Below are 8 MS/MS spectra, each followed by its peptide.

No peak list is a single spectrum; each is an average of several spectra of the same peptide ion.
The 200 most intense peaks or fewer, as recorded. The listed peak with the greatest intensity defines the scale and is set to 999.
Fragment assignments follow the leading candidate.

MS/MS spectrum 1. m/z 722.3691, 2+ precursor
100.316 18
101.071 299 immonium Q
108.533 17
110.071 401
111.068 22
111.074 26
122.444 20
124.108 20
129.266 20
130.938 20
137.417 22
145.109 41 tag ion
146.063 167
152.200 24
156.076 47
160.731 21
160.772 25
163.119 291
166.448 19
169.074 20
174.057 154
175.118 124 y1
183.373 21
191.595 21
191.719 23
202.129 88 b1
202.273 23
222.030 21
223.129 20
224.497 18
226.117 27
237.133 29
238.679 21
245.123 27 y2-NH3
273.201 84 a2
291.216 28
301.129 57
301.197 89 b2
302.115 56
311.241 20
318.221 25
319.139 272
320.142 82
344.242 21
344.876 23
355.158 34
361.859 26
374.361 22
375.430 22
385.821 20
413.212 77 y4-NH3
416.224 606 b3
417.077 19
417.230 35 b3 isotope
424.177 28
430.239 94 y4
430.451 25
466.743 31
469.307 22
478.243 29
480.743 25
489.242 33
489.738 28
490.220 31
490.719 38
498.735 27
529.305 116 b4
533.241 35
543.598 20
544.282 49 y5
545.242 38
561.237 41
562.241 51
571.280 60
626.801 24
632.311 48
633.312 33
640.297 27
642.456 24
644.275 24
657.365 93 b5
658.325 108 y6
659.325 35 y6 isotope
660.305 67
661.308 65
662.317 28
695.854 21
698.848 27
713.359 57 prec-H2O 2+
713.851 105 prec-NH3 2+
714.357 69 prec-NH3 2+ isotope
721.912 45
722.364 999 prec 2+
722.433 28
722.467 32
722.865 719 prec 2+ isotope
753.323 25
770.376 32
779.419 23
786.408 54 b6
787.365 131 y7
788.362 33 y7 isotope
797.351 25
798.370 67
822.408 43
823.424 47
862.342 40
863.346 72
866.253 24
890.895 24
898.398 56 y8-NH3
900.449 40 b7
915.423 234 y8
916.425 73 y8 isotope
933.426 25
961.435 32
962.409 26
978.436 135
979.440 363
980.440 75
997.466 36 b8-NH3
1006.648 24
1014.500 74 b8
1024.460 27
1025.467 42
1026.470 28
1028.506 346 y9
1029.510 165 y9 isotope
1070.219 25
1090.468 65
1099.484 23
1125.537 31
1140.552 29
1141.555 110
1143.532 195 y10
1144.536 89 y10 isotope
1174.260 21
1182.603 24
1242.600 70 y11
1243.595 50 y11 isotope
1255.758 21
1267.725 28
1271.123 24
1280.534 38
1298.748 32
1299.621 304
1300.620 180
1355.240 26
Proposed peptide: [iTRAQ4plex]-GVDLQENNPASR - 99%
Intensity explained: 50%; Bonds covered: 9 of 11

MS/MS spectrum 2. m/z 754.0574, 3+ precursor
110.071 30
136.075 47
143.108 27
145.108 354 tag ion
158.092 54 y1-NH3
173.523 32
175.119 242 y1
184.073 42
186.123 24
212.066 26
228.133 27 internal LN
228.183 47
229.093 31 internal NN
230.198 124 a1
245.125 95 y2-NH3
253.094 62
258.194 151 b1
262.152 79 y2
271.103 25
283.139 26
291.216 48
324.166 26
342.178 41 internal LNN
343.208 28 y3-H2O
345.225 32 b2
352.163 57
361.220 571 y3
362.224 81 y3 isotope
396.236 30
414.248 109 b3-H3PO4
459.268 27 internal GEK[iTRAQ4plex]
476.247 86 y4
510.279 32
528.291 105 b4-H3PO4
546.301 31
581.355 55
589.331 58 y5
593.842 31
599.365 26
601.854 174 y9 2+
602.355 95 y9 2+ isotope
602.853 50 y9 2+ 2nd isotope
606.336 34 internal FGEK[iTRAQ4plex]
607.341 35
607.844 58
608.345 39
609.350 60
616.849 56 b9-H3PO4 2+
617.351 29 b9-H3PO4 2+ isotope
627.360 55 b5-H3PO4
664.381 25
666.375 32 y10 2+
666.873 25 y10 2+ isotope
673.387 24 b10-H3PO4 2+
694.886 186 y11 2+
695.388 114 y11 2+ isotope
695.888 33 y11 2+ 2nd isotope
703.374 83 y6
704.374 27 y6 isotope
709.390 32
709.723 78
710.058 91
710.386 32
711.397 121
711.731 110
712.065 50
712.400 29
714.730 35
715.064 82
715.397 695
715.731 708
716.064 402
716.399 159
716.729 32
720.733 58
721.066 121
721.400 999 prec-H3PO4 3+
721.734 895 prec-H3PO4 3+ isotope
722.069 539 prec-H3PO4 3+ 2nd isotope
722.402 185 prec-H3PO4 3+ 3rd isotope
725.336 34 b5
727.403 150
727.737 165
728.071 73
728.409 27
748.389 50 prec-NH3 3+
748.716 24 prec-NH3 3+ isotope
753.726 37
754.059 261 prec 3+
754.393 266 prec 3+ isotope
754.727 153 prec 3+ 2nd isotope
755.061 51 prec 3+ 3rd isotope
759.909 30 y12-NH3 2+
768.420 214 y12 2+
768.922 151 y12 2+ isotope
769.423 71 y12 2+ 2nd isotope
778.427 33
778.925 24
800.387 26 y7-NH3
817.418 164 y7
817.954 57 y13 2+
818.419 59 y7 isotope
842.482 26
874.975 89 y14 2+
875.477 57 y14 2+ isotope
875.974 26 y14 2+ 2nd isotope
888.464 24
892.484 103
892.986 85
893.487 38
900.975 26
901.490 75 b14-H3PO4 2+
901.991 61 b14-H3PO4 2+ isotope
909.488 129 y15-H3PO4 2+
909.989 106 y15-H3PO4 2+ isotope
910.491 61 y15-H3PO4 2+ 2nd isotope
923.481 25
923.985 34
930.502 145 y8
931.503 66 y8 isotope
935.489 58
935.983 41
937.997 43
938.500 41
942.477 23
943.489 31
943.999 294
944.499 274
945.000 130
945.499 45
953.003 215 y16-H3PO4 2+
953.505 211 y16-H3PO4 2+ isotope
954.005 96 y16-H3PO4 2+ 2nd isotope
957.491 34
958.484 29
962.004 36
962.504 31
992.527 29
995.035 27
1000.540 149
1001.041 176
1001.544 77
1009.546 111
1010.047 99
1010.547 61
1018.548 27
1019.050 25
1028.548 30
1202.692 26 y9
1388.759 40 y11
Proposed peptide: [iTRAQ4plex]-ISS[Phospho]NVFGEK[iTRAQ4plex]LNNLDVSR - 98%
Intensity explained: 58%; Bonds covered: 16 of 16

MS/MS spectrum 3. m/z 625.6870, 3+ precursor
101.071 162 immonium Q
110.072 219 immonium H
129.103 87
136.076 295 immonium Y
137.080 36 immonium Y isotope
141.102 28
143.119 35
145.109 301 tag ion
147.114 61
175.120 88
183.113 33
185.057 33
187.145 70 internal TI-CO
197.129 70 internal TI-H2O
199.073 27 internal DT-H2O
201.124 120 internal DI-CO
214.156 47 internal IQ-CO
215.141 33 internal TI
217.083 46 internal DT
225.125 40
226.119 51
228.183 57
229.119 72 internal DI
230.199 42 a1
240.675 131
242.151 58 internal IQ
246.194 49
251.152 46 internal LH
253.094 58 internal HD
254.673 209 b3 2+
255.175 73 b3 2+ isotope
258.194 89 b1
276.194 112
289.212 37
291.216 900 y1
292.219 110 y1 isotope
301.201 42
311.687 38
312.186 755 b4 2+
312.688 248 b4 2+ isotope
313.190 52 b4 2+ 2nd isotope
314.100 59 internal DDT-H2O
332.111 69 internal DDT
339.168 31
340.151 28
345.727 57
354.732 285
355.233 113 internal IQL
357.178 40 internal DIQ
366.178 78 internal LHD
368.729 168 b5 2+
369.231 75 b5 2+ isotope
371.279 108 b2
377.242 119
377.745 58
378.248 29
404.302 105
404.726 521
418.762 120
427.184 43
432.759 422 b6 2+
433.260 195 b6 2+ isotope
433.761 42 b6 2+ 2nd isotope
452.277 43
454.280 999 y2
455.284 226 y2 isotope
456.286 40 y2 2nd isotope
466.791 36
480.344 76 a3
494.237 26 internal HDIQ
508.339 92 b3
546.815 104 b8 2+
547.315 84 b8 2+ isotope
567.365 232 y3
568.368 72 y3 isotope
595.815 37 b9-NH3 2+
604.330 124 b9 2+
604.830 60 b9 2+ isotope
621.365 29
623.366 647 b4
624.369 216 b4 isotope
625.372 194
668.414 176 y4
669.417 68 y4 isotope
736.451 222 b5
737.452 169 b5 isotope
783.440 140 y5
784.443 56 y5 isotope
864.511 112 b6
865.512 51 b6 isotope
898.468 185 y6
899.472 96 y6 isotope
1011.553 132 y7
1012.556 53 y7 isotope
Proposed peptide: [iTRAQ4plex]-ILHDIQLDDTIYK[iTRAQ4plex] - 99%
Intensity explained: 79%; Bonds covered: 12 of 12

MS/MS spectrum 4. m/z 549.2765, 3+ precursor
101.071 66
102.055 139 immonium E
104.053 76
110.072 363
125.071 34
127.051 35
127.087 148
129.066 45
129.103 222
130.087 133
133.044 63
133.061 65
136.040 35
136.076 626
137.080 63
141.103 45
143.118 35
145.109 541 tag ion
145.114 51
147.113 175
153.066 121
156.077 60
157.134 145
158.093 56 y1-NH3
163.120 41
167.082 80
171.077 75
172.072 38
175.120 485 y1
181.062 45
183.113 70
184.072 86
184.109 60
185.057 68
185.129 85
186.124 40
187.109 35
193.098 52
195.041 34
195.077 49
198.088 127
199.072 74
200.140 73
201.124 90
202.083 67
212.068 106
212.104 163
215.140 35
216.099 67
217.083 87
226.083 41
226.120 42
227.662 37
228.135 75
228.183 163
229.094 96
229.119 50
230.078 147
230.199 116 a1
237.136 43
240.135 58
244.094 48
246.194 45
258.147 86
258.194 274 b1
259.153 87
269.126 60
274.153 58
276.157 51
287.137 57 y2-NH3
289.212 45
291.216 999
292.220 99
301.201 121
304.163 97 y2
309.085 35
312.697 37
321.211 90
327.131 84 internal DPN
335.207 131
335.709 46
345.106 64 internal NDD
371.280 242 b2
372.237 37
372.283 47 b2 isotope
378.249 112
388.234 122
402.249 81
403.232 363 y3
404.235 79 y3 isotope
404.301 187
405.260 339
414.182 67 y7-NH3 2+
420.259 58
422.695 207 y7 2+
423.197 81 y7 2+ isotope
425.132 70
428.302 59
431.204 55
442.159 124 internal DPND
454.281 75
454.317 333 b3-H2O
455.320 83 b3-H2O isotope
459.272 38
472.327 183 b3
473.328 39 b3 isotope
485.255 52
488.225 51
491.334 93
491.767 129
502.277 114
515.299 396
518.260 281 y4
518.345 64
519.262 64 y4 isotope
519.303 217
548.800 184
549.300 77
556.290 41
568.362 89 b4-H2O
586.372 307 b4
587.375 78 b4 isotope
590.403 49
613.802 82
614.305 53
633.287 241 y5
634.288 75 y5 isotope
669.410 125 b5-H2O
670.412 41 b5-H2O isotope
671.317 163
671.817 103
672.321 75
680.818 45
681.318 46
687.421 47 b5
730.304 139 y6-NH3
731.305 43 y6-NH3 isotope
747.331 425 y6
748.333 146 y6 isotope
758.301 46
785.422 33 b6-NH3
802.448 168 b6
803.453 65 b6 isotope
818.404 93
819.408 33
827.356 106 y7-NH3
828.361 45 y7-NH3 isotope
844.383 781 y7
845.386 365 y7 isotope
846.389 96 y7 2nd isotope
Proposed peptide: [iTRAQ4plex]-ILTNTDPNDDVER - 99%
Intensity explained: 42%; Bonds covered: 12 of 12; Protein: Glycophorin-binding protein 130 (GBP130, Q8I6U8); Organism: Plasmodium falciparum

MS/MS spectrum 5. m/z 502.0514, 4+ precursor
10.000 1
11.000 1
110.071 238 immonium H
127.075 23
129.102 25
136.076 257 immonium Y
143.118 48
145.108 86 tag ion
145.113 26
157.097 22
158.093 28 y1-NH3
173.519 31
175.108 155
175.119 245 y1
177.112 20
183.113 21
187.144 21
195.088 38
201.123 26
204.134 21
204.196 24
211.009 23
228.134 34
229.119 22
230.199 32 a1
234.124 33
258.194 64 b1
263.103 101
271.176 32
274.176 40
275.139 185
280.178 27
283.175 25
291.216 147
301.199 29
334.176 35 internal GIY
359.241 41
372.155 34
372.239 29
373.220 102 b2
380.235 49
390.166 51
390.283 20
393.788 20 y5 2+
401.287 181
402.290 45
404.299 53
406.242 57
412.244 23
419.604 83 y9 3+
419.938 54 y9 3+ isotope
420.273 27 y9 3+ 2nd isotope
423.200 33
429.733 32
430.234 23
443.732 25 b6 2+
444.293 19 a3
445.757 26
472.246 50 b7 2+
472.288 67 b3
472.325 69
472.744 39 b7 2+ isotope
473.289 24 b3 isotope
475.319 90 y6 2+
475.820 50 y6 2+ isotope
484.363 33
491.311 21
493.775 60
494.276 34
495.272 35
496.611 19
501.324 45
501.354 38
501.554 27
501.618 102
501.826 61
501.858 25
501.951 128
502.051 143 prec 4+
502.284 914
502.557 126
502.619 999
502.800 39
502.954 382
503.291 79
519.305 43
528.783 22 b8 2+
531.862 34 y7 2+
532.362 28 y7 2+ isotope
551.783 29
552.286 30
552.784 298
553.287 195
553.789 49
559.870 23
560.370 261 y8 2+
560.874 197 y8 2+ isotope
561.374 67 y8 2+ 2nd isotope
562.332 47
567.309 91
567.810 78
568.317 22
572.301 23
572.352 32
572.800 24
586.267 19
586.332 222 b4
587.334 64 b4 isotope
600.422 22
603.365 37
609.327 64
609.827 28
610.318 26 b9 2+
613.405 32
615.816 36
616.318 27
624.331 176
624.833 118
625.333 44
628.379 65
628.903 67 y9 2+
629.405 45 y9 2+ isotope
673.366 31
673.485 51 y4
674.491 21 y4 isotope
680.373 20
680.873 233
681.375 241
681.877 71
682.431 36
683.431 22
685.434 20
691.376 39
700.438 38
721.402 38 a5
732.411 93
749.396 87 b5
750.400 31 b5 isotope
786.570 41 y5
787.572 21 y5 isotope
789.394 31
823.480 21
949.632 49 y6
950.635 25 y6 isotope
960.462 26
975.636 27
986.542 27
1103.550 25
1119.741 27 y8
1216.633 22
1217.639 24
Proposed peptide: [iTRAQ4plex]-LDVNYHGIYLLIK[iTRAQ4plex]R - 99%
Intensity explained: 29%; Bonds covered: 11 of 13

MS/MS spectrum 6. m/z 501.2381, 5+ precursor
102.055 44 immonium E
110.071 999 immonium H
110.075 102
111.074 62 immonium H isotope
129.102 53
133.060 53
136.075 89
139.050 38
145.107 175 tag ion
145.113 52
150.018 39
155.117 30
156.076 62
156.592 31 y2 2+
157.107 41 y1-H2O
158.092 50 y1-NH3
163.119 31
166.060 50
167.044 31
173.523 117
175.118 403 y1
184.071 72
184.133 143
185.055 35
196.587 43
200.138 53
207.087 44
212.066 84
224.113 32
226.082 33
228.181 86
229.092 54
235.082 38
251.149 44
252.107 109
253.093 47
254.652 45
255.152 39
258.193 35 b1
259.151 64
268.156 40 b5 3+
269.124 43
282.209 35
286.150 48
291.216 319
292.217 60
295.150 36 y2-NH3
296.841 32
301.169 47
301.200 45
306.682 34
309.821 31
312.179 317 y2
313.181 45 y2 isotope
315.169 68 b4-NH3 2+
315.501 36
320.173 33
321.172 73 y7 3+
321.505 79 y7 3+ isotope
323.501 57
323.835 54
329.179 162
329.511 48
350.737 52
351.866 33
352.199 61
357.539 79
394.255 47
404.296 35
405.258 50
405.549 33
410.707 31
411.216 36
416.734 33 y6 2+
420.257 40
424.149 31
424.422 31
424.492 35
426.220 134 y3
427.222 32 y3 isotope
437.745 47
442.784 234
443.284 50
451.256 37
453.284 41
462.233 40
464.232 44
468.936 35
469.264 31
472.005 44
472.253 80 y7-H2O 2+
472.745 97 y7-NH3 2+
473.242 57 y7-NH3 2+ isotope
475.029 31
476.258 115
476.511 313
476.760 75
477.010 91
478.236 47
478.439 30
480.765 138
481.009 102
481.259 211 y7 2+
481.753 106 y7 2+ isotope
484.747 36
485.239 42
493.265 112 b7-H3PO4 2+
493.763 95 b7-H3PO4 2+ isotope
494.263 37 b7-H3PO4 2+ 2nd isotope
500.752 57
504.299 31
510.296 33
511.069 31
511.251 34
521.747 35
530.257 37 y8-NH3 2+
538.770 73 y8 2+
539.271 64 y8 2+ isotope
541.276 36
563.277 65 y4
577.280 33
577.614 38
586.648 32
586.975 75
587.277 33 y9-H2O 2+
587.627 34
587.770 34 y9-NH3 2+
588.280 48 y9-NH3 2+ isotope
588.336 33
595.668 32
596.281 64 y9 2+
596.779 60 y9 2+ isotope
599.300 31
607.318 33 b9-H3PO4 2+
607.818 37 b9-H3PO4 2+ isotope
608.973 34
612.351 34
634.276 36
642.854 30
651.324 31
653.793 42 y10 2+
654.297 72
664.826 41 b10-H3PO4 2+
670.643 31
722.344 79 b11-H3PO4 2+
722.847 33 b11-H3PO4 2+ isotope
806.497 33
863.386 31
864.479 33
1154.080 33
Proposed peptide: [iTRAQ4plex]-IHNHRNS[Phospho]LDDDERIHNHR - 99%
Intensity explained: 41%; Bonds covered: 11 of 17

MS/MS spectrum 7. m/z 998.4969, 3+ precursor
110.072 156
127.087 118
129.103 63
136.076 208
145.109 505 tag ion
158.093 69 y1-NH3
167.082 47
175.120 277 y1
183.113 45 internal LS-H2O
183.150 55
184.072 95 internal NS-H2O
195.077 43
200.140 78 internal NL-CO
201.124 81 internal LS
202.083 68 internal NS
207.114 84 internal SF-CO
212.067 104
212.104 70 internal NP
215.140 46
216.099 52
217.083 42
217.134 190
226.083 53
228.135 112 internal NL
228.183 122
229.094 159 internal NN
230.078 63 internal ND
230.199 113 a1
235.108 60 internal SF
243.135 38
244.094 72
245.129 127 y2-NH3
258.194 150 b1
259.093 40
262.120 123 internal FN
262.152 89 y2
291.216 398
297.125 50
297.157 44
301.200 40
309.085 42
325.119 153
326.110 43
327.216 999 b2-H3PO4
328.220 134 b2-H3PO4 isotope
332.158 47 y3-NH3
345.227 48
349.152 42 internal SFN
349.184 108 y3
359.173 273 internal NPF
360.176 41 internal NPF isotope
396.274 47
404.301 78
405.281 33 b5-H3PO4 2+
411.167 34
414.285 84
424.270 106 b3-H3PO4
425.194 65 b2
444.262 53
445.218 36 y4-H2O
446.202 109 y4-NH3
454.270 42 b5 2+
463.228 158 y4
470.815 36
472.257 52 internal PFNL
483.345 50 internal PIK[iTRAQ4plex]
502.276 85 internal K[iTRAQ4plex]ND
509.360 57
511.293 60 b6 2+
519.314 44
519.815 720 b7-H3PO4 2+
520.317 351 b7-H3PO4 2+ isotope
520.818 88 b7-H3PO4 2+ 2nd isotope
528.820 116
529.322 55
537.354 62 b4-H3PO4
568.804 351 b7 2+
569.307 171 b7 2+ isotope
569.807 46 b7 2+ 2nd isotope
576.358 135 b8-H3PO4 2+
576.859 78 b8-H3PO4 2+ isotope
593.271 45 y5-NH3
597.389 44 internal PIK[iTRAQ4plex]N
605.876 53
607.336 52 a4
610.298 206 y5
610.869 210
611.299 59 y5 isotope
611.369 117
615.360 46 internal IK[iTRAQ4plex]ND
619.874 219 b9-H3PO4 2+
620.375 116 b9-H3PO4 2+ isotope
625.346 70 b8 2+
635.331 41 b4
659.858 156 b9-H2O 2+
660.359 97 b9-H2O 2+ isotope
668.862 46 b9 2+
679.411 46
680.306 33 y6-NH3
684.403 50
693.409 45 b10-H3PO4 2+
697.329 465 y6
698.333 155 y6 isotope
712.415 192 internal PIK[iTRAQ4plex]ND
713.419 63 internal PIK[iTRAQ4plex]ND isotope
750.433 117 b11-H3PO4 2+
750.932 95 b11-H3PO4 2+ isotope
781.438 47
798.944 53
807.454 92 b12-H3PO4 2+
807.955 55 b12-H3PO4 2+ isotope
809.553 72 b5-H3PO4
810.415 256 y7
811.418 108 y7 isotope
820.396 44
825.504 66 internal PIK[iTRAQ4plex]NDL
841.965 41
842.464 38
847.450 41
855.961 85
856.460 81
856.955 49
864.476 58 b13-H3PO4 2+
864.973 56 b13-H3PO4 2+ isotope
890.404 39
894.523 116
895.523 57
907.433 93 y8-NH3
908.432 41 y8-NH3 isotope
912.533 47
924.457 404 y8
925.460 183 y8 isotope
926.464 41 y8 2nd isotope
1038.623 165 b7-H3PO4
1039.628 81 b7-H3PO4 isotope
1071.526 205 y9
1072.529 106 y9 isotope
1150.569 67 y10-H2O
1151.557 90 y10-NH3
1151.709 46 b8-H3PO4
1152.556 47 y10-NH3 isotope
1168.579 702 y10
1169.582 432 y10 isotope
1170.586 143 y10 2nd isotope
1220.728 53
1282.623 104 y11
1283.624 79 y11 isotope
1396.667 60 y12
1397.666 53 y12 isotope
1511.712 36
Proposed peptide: [iTRAQ4plex]-LS[Phospho]PIK[iTRAQ4plex]NDLSFNNNPFNLSFNSSR - 99%
Intensity explained: 76%; Bonds covered: 20 of 22

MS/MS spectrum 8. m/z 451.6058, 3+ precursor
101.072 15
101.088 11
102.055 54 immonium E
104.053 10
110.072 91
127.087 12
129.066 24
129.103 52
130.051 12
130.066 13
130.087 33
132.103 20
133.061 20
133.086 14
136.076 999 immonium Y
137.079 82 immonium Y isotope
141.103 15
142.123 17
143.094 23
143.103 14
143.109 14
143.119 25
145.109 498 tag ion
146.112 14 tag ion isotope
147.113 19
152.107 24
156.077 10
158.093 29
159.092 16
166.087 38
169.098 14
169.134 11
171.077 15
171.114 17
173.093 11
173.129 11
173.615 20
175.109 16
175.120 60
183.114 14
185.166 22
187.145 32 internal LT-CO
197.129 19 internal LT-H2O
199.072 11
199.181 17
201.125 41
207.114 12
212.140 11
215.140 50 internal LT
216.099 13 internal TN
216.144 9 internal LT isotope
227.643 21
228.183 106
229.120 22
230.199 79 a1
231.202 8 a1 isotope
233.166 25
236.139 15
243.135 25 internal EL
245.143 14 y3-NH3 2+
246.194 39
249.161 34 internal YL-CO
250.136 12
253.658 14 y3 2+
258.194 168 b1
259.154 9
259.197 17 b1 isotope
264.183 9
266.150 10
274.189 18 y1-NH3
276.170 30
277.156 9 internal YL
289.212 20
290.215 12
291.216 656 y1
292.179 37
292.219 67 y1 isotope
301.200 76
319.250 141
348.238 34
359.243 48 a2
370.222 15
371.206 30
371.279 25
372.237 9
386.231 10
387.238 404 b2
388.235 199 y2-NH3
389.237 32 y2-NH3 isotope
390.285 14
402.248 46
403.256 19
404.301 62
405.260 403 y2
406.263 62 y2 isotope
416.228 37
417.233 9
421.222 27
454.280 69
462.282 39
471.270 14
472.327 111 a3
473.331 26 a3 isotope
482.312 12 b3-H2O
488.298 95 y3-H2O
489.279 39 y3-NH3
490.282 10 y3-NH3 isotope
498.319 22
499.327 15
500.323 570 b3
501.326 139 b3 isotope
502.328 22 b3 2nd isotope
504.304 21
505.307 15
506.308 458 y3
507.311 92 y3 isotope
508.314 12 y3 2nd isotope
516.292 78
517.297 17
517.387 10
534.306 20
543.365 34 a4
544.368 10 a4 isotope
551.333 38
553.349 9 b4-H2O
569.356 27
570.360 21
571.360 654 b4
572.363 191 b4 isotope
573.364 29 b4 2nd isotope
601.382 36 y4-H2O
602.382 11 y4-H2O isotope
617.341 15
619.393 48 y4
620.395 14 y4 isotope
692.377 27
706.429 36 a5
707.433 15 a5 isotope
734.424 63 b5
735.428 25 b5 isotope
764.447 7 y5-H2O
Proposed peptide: [iTRAQ4plex]-IELAYLTNK[iTRAQ4plex] - 99%
Intensity explained: 75%; Bonds covered: 8 of 8

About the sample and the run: In terms of species, the sample is from Plasmodium falciparum. MS/MS fragmentation: HCD.